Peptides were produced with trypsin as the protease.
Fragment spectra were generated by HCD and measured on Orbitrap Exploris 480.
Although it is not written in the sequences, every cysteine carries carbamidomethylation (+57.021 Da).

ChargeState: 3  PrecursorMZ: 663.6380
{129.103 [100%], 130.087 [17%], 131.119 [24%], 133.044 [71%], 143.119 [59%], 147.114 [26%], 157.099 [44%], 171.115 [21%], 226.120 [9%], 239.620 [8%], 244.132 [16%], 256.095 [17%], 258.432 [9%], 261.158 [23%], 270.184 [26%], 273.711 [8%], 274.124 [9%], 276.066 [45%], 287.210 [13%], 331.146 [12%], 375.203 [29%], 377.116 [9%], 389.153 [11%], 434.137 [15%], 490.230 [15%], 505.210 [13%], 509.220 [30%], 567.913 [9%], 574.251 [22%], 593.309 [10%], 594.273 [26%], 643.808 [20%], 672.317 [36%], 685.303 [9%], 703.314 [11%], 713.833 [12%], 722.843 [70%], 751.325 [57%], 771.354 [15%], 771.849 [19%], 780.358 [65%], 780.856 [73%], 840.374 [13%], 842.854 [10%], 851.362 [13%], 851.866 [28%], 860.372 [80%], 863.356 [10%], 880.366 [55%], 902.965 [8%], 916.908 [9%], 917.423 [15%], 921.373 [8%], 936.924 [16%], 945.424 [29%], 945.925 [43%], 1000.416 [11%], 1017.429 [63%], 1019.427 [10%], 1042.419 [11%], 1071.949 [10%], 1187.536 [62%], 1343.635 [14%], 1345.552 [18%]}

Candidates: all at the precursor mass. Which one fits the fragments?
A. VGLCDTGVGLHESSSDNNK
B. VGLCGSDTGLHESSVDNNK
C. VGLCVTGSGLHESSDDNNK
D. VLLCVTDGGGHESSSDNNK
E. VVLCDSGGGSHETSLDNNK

A. Matches (b and y ions) = 21 for A, 10 for B, 10 for C, 9 for D and 5 for E.

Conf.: confident
Peaks accounted for:
| m/z | ion |
|---|---|
| 147.11 | y1 |
| 261.16 | y2 |
| 375.20 | y3 |
| 490.23 | y4 |
| 751.33 | y7 |
| 880.37 | y8 |
| 1017.43 | y9 |
| 509.22 | y9++ |
| 1187.54 | y11 |
| 594.27 | y11++ |
| 643.81 | y12++ |
| 1343.64 | y13 |
| 672.32 | y13++ |
| 722.84 | y14++ |
| 780.36 | y15++ |
| 860.37 | y16++ |
| 916.91 | y17++ |
| 945.42 | y18++ |
| 157.10 | b2 |
| 270.18 | b3 |
| 703.31 | b7 |
| 130.09 | y1-NH3 |
| 244.13 | y2-NH3 |
| 713.83 | y14-H2O++ |
| 771.35 | y15-H2O++ |
| 771.85 | y15-NH3++ |
| 851.36 | y16-H2O++ |
| 851.87 | y16-NH3++ |
| 685.30 | b7-H2O |
| 129.10 | a2 |
| 143.12 | int GL-CO |
| 171.12 | int GL |
| 274.12 | int LC |
| 276.07 | int CD |
| 331.15 | int GLC |
| 377.12 | int CDT |
| 389.15 | int LCD |
| 434.14 | int CDTG |
| 133.04 | C(cam) immonium |
| 780.86 | y15++ isotope |
| 945.93 | y18++ isotope |